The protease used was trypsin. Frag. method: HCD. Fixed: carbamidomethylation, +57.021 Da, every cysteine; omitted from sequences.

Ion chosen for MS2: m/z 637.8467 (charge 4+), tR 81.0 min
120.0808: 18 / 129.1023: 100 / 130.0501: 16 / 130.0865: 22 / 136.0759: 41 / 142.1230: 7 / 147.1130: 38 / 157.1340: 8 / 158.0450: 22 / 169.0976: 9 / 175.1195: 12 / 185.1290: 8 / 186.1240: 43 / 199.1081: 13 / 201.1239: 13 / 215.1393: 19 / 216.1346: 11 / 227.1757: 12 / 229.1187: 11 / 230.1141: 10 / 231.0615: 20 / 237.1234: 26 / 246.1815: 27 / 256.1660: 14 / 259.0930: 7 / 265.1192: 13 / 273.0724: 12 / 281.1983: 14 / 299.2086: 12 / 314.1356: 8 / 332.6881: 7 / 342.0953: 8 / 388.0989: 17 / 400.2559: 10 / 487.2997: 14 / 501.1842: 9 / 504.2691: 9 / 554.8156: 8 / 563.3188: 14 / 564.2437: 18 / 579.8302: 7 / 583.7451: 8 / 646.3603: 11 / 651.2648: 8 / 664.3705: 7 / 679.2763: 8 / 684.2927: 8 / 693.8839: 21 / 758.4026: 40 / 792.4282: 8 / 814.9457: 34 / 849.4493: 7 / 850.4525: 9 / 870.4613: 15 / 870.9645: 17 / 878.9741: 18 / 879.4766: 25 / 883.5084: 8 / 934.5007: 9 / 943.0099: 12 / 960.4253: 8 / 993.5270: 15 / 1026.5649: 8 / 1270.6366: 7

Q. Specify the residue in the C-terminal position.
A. Lysine, K.

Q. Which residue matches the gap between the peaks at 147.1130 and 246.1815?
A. Observed 99.0685, residue mass 99.0684, matched to valine (V).

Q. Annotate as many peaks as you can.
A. 129.1023 = y1-H2O | 130.0865 = y1-NH3 | 136.0759 = imm Y | 147.1130 = y1 | 169.0976 = b2-NH3 | 186.1240 = b2 | 201.1239 = DL-CO internal | 215.1393 = LT internal | 229.1187 = DL internal | 230.1141 = TQ internal | 237.1234 = TY-CO internal | 246.1815 = y2 | 259.0930 = EE internal | 265.1192 = TY internal | 281.1983 = b3-H2O | 299.2086 = b3 | 332.6881 = b6 2+ | 400.2559 = b4 | 504.2691 = y4 | 563.3188 = b5 | 579.8302 = y9 2+ | 646.3603 = b6-H2O | 664.3705 = b6 | 693.8839 = y11 2+ | 758.4026 = y12 2+ | 792.4282 = b7 | 814.9457 = y13 2+ | 870.4613 = y14-NH3 2+ | 870.9645 = y14-NH3 2+ iso1 | 878.9741 = y14 2+ | 879.4766 = y14 2+ iso1 | 934.5007 = y15-NH3 2+ | 943.0099 = y15 2+ | 993.5270 = y16 2+

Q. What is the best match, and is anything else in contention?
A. GKLTYTQQLEDLKRQLEEEVK
Reliability: 0.99

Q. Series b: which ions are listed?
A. b2, b3, b4, b5, b6 and b7.

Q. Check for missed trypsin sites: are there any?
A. The number of missed sites is 3: after K2, K13 and R14.

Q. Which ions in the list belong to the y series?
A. y1, y2, y4, y9, y11, y12, y13, y14, y15 and y16.

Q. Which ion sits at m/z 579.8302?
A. The peak at m/z 579.8302 belongs to y9 2+, i.e. the last 9 residues (KRQLEEEVK), charge 2+.